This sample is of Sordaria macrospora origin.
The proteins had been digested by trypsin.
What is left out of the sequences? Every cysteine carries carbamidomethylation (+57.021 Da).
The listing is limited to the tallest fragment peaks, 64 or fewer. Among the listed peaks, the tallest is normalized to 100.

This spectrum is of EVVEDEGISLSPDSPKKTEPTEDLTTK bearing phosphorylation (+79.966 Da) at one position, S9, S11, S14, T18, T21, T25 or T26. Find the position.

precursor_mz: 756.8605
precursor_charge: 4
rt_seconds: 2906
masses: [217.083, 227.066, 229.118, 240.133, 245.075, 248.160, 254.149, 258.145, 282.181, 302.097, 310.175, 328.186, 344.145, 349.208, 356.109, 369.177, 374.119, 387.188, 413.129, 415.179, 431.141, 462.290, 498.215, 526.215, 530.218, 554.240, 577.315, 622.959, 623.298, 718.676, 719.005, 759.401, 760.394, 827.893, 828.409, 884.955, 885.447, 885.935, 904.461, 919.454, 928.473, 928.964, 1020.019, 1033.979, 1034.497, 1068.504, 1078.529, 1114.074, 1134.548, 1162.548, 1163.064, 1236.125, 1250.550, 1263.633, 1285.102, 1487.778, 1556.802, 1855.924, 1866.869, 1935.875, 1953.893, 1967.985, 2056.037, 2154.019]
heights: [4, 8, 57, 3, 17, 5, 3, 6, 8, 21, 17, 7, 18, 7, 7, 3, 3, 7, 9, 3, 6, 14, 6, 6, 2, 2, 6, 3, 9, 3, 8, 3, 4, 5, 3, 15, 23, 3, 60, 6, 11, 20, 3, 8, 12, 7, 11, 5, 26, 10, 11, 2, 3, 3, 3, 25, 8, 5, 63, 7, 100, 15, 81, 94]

Localization to S14 is in line with y16(3+) at 622.959, y14(2+) at 827.893 and y16 at 1866.869; localization to S11 is not. Agreement with y10 at 1134.548 and y13 at 1487.778 is found for S14 but not for T18. S14 accounts for y18(2+) at 1033.979, y16 at 1866.869 and y17 at 1953.893, which S9 cannot do. Assigned site S14: EVVEDEGISLSPDS[+79.9663]PKKTEPTEDLTTK.

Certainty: probable, 95%
Fragment matches:
- 217.083: internal-ED-28
- 227.066: internal-ED-18
- 229.118: b2
- 240.133: internal-GIS-18
- 245.075: internal-ED
- 248.160: y2
- 258.145: internal-GIS
- 302.097: internal-DEG
- 310.175: b3-18
- 328.186: b3
- 344.145: internal-VED
- 349.208: y3
- 356.109: internal-EDE-18
- 374.119: internal-EDE
- 387.188: internal-EGIS
- 415.179: internal-DEGI
- 431.141: internal-EDEG
- 462.290: y4
- 554.240: b5-18
- 577.315: y5
- 622.959: y16(3+)
- 718.676: y19(3+)
- 719.005: y19(3+) iso1
- 827.893: y14(2+)
- 884.955: y16-98(2+)
- 904.461: y8
- 928.473: y17-98(2+)
- 1033.979: y18(2+)
- 1068.504: y19-18(2+)
- 1134.548: y10
- 1162.548: y21(2+)
- 1487.778: y13
- 1556.802: y14-98
- 1855.924: y17-98
- 1866.869: y16
- 1935.875: y17-18
- 1953.893: y17
- 2056.037: y19-98
- 2154.019: y19